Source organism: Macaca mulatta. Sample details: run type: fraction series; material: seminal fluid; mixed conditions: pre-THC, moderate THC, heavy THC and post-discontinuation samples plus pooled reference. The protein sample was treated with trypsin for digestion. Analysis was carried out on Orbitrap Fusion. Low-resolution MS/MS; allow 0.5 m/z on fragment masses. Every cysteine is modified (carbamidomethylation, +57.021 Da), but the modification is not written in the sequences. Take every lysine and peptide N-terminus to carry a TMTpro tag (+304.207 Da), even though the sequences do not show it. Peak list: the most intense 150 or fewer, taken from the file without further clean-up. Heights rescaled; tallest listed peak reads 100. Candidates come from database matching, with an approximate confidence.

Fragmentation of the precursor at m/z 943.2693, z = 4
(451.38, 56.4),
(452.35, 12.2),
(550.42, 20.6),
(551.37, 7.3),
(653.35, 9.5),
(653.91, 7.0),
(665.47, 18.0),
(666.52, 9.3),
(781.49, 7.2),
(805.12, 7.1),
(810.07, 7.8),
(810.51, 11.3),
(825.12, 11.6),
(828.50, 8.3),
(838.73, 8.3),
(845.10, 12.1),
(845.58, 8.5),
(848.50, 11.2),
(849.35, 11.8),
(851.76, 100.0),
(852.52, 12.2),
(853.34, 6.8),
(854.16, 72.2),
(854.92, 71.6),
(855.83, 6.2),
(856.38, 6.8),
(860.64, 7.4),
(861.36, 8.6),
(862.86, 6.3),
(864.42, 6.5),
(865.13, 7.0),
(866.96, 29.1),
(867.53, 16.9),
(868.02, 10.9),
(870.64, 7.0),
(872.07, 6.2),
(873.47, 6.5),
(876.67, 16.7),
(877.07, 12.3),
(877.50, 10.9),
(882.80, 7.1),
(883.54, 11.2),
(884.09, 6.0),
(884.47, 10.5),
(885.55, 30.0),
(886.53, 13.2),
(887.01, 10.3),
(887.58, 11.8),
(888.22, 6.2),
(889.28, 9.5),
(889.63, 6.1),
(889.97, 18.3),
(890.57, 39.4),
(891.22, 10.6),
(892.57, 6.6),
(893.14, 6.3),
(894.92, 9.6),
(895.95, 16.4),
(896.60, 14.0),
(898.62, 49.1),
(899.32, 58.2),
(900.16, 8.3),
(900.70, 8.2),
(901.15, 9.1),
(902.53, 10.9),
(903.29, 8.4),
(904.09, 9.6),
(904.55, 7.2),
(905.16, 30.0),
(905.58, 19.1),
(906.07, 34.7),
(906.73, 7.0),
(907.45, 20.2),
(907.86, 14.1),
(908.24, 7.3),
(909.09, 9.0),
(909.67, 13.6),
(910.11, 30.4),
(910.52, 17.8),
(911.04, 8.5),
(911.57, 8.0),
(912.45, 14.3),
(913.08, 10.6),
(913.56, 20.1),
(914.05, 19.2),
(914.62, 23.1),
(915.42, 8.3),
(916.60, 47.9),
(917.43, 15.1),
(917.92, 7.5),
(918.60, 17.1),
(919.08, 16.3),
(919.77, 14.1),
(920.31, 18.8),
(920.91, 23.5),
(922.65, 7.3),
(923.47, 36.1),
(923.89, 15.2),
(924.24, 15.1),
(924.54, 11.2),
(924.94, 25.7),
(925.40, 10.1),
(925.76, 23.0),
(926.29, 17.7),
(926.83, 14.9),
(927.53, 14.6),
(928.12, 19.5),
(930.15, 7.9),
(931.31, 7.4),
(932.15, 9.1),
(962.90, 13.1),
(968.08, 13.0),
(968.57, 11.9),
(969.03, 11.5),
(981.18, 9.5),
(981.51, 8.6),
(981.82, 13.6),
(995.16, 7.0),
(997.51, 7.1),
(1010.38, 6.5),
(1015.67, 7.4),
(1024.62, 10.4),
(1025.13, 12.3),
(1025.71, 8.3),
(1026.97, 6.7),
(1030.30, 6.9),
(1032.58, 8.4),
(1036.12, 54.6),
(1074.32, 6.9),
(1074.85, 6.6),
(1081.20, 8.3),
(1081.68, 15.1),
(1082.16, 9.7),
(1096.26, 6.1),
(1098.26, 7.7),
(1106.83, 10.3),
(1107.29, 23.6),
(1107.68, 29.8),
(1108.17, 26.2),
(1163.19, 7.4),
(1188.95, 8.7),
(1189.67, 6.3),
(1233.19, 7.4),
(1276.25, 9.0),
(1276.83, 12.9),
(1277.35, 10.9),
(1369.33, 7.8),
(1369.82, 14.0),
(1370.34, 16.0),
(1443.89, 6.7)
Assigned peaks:
m/z 451.38: y1+ +K
m/z 550.42: y2+ +V
m/z 665.47: y3+ +D
m/z 828.50: y4+ +Y
m/z 885.55: y5+ +G
m/z 1032.58: y6+ +F
m/z 1096.26: y16++
m/z 968.08: b18++
m/z 1024.62: b19++ +I
m/z 1081.20: b20++ +I
m/z 1276.25: b23++ +YNL
m/z 1369.33: b24++ +W
m/z 923.47: b17-H2O++
m/z 452.35: y1+ iso1
m/z 551.37: y2+ iso1
m/z 666.52: y3+ iso1
m/z 886.53: y5+ iso1
Best candidate: MVVGASGGTQITTATALAIIYNLWFGYDVK picked at isotope +1 (60%); or MVVGASGGTQITTATALAIIYN[Deamidated]LWFGYDVK (20%); or MVVGASGGTQ[Deamidated]ITTATALAIIYNLWFGYDVK (10%)
Deamidation and a 13C precursor both add about 1 Da.